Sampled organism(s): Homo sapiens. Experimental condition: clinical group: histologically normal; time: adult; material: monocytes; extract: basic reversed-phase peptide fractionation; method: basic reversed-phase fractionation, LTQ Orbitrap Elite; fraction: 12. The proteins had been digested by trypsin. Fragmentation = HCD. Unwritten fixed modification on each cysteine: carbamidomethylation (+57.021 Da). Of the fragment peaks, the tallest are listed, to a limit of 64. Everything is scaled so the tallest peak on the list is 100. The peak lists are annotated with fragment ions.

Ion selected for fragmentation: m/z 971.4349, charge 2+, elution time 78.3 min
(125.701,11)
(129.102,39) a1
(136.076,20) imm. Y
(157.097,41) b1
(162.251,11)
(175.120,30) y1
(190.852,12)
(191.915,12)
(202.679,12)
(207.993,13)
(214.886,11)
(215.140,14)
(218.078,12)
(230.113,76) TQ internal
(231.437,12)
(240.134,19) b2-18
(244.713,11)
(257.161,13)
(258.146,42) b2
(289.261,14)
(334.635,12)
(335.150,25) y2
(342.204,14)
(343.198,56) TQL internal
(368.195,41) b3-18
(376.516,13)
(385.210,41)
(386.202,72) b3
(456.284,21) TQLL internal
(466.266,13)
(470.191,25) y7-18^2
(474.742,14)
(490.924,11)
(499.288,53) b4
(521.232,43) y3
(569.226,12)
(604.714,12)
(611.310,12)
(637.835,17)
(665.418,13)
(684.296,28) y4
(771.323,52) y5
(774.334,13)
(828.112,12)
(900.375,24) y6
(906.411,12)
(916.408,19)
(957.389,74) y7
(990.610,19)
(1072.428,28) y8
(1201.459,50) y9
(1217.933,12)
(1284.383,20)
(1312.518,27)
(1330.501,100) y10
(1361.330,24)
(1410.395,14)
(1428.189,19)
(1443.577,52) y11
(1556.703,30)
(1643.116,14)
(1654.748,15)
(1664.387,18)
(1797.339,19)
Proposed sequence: [Carbamyl]-ITQLLEEDGESYWCR - near certain
Backbone bonds with an ion: 14 of 14 | From protein: Embigin (EMB, Q6PCB8) | Location: 224-238 | Protein's organism: Homo sapiens